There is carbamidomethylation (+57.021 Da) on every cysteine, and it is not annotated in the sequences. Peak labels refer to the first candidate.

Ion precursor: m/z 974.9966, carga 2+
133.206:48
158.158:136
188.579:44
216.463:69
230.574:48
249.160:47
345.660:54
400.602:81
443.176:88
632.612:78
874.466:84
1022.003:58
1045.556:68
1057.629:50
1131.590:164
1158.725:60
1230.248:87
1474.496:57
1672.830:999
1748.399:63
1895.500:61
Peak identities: 874.466 -> y7, 1131.590 -> y10 +SGL, 1672.830 -> y15, 249.160 -> a2, 443.176 -> PTED internal
Call: YIPTEDVSGLSLEEQLR
Confidence: toss-up
Alternative assignments: none

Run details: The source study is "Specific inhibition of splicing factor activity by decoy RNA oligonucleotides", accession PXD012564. The sample is from Homo sapiens. Conditions of this sample: strain: HEK293; material: nuclear extract; extract: biotinylated RNA oligonucleotide pull-down. Enzymatic digestion was performed using trypsin. Recorded on Q Exactive. Processing: isotope clusters collapsed and converted to charge 1; other peaks left as measured.